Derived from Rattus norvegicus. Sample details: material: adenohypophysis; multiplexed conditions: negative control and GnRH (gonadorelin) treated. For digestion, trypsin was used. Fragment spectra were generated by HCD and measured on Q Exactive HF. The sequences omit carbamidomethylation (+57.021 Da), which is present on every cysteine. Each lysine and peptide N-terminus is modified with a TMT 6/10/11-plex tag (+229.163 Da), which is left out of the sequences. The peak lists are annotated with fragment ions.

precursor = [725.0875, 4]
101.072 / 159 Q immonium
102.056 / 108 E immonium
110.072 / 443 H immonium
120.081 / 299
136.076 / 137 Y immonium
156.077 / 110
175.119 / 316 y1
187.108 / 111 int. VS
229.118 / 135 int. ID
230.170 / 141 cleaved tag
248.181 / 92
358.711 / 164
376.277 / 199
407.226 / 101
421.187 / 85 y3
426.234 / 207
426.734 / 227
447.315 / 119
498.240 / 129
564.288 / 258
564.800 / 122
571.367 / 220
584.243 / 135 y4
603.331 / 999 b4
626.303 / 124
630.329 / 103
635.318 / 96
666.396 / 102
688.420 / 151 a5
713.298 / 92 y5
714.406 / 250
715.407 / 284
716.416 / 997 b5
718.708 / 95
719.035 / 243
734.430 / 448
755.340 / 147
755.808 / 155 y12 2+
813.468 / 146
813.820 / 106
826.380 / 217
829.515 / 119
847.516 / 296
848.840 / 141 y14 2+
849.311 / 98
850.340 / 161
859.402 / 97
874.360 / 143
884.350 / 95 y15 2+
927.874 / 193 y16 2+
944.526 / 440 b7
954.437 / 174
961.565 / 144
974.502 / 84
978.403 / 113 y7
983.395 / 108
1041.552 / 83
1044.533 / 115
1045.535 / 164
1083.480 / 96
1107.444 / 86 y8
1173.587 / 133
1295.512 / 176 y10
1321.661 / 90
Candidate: TASNIIDVSAADSQGMEQHEYMDR [secure]
Explained intensity: 45% | Backbone bonds with an ion: 14 of 23 | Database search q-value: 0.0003 | Neutral mass: 2896.321 Da